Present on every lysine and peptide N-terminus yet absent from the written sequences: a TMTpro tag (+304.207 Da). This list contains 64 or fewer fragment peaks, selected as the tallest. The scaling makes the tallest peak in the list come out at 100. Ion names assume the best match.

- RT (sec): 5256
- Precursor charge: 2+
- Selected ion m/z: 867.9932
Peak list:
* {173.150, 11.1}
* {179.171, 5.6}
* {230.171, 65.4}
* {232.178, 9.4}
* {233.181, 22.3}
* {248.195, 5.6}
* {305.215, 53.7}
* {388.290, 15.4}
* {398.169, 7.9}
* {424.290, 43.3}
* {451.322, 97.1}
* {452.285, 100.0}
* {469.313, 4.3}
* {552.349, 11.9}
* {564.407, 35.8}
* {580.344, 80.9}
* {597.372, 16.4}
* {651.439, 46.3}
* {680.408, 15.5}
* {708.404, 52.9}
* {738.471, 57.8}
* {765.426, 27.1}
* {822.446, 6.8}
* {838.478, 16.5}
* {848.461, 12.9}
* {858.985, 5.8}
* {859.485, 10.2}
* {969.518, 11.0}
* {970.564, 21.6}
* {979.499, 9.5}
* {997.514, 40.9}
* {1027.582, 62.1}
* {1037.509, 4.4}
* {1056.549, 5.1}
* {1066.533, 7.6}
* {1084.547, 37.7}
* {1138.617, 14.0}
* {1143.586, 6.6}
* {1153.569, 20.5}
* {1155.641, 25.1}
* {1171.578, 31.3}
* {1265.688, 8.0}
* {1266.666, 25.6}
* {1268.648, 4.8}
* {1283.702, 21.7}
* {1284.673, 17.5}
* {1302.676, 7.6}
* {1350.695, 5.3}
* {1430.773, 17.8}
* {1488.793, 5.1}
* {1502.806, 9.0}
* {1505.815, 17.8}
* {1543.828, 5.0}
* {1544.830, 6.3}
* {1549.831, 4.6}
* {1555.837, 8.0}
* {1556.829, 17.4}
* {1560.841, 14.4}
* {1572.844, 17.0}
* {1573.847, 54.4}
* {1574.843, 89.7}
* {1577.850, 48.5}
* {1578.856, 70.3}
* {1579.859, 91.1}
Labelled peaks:
305.215,intact tag
424.290,a1
451.322,y1
452.285,b1
552.349,a2
564.407,y2
580.344,b2
651.439,y3
680.408,a3
708.404,b3
738.471,y4
765.426,b4
848.461,b5-H2O
858.985,precursor-H2O 2+
859.485,precursor-NH3 2+
969.518,a6
970.564,y6
979.499,b6-H2O
997.514,b6
1027.582,y7
1056.549,a7
1066.533,b7-H2O
1084.547,b7
1138.617,y8-NH3
1143.586,a8
1153.569,b8-H2O
1155.641,y8
1171.578,b8
1265.688,y9-H2O
1283.702,y9
1284.673,b9
Proposed sequence: FQQGTMSSLK, probability 0.99
Mods: only the fixed ones
Matched intensity: 58%
Bonds covered: 8 of 9
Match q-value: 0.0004
Protein match: Mevalonate kinase (Mvk, Q9R008)
Species: Mus musculus

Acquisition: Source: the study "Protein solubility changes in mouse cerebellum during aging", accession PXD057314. Sample source (organism): Mus musculus. Conditions of this sample: run type: fraction series; material: cerebellum; fraction: 20. The proteins were cleaved with trypsin. MS2 spectra: HCD, acquired on Orbitrap Exploris 480.